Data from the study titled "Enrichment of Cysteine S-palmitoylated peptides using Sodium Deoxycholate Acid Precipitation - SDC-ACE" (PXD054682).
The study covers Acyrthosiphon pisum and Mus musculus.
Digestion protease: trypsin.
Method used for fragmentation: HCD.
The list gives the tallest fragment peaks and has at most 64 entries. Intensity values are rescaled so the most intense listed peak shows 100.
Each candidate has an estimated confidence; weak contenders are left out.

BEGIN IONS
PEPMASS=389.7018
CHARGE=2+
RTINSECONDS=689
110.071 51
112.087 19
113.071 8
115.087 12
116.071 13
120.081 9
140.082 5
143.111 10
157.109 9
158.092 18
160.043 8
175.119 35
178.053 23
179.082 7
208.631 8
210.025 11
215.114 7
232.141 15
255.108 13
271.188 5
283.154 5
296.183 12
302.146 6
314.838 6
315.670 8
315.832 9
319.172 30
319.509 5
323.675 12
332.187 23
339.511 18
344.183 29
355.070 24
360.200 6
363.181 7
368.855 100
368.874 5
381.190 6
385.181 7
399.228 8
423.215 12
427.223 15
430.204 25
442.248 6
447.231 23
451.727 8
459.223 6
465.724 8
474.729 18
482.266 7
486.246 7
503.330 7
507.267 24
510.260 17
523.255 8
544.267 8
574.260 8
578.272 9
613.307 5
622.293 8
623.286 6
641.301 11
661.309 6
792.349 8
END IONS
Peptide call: REGGFGR
Confidence: 0.50
Other possibilities: none of these - 0.50
Precursor neutral mass: 777.389 Da
Fragment assignments: 175.12 [y1] | 112.09 [imm(R-NH3)] | 158.09 [y1-NH3] | 232.14 [y2] | 157.11 [y1-H2O] | 120.08 [imm(F)] | 622.29 [y6] | 215.11 [y2-NH3] | 381.19 [precursor-NH3 2+]